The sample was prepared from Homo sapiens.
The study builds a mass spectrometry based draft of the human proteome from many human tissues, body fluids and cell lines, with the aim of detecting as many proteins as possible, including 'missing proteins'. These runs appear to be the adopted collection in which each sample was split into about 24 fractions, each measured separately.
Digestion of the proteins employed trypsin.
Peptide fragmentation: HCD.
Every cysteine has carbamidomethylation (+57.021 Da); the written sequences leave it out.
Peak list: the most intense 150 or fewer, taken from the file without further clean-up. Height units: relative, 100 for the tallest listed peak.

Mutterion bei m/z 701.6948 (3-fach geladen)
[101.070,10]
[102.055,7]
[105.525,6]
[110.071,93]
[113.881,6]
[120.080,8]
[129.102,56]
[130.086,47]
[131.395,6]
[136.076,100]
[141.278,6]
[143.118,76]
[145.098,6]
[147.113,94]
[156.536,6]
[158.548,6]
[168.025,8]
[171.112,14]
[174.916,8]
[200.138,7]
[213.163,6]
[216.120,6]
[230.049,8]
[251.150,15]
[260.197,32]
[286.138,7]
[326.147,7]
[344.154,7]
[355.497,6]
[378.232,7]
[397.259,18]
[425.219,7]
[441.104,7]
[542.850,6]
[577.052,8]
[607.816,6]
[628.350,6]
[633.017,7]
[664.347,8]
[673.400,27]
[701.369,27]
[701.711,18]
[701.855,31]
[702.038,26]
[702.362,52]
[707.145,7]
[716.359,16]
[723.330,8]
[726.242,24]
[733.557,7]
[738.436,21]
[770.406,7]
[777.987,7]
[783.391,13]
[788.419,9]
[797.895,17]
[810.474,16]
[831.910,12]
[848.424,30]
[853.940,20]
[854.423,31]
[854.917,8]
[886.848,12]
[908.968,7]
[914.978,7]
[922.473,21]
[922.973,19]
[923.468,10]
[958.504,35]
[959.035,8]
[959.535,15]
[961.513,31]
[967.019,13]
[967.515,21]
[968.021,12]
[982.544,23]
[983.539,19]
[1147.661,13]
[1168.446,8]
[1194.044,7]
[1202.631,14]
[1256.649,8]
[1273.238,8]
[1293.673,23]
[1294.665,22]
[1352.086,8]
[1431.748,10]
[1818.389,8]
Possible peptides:
#1 GIPRINSYGYGDHYIHIK, fairly high, 90%
Monoisotopic mass: 2102.0698 Da | Explained intensity: 42% | Source protein: DnaJ homolog subfamily A member 3, mitochondrial (DNAJA3, Q96EY1) | Residues: 392-409 | Species: Homo sapiens | Order taken from the database: G1-I2, P3-S7, Y8-G9, Y10-D12, Y14-I15
Identified fragments: 110.071 (Imm-H), 129.102 (y1-H2O), 130.086 (y1-NH3), 136.076 (Imm-Y), 143.118 (a2), 147.113 (y1), 171.112 (b2), 251.150 (int IH), 260.197 (y2), 397.259 (y3), 673.400 (y5), 738.436 (b7), 810.474 (y6), 831.910 (y14-NH3++), 958.504 (b9)